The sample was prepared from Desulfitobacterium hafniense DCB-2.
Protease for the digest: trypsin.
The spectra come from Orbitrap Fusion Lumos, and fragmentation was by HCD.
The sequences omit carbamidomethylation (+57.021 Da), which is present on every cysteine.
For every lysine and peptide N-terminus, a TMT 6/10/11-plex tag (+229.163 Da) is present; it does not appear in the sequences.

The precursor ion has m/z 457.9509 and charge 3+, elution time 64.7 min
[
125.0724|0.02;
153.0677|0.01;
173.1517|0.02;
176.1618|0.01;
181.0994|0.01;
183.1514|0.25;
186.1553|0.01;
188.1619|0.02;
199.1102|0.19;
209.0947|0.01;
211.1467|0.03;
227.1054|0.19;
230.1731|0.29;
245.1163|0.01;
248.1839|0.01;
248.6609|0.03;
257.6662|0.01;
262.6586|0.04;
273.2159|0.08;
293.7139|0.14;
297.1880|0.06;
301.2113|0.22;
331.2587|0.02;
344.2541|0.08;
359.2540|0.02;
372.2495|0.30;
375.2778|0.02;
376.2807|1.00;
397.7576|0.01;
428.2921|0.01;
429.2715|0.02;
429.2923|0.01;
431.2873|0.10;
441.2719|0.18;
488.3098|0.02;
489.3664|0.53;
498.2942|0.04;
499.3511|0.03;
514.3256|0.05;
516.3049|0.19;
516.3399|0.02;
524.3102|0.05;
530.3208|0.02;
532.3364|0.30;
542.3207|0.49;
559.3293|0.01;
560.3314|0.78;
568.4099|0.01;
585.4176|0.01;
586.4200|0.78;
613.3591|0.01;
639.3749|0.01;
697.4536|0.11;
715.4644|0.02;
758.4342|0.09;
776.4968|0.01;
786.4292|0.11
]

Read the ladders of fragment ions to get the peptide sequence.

The precursor sits at m/z 457.9509 with charge 3+, so the neutral mass is 1370.831 Da.

y ladder (C-terminus first), start = water + proton (19.018):
y1 376.2807: +357.2629 = K(+229.16)
y2 489.3664: +113.0857 = L/I
y3 586.4200: +97.0536 = P
y4 715.4644: +129.0444 = E
Last y -> MH+ (whole peptide): 656.37 = an unread stretch

b ladder (N-terminus first), start = proton (1.007):
b1 301.2113: +300.2040 = A with the terminal +229.16
b2 372.2495: +71.0382 = A
b4 560.3314: +188.0819 = a mass that would fit G + M, or S + T
b6 786.4292: +226.0978 = a mass that would fit E + P
From the final b ion to the whole peptide (MH+ minus water): 567.40 = an unread stretch

From b 560.3314, y 715.4644 and the neutral mass: 97.05 = P

The steps fix AA(188.0819 Da)PEPLK, where a mass stands for residues that they leave open. Each L may be isoleucine.

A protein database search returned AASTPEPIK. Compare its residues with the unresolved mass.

188.0819 Da is ST, whose residues add up to 188.080.
Total: 1370.818 Da calculated, 1370.831 Da from the precursor.

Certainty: secure
Ion assignments: 181.10 = TP-H2O internal, 183.15 = PI-CO internal, 199.11 = TP internal, 209.09 = PE-H2O internal, 211.15 = PI internal, 227.11 = PE internal, 230.17 = whole tag, 273.22 = a1, 293.71 = y3^2, 301.21 = b1, 344.25 = a2, 359.25 = y1-NH3, 372.25 = b2, 376.28 = y1, 397.76 = y5-H2O^2, 431.29 = a3, 441.27 = b3-H2O, 489.37 = y2, 532.34 = a4, 542.32 = b4-H2O, 560.33 = b4, 568.41 = y3-H2O, 586.42 = y3, 639.37 = b5-H2O, 697.45 = y4-H2O, 715.46 = y4, 758.43 = a6, 786.43 = b6